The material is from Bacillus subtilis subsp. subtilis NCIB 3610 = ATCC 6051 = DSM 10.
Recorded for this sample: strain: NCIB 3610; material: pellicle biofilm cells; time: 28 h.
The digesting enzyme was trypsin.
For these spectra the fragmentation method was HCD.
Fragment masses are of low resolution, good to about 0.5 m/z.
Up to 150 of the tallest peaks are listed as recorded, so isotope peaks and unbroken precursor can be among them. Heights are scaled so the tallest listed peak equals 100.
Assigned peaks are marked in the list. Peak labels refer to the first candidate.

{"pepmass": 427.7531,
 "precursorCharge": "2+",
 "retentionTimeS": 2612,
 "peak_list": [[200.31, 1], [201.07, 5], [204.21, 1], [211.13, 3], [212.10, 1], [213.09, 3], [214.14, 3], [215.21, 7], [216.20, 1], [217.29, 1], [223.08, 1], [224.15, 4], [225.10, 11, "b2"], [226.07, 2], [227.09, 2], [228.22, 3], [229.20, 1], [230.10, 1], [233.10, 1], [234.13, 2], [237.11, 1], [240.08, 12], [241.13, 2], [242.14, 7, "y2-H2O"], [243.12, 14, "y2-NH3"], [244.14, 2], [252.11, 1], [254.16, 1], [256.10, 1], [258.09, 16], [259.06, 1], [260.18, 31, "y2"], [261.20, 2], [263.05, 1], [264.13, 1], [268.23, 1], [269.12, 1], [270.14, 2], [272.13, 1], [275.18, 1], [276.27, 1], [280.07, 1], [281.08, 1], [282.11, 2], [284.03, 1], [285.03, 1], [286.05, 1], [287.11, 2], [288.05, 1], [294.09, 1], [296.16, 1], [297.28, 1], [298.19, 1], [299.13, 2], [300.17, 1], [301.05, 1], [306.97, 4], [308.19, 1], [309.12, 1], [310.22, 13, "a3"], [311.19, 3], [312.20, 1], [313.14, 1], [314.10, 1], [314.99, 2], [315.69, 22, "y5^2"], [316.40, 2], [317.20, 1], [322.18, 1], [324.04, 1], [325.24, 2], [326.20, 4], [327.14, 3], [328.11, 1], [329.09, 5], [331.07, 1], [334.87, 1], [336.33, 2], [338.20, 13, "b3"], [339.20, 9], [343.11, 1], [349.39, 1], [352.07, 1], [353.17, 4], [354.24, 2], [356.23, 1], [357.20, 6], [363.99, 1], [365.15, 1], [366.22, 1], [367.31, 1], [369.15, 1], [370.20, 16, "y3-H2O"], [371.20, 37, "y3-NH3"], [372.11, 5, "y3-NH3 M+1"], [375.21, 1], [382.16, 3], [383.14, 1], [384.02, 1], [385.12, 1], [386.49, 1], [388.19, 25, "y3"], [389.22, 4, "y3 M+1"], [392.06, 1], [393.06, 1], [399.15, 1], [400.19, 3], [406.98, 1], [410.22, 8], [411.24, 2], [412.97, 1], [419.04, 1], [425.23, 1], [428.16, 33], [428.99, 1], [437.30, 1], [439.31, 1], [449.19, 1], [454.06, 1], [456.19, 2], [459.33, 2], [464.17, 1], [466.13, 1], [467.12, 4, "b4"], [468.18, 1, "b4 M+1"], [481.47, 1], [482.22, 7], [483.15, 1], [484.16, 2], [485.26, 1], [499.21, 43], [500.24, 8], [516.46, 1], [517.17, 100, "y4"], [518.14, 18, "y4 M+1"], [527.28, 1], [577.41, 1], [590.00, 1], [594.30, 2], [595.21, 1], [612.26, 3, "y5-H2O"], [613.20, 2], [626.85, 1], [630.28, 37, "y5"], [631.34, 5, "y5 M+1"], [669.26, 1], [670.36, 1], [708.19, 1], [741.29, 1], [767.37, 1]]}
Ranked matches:
1. (pyro)-QLIEQLK [99%]
Error: +0.9 ppm; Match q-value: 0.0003; Taxon: Bacillus subtilis; Measured neutral mass: 853.492 Da; Stretches of unproven order: Q1-L2, L6-K7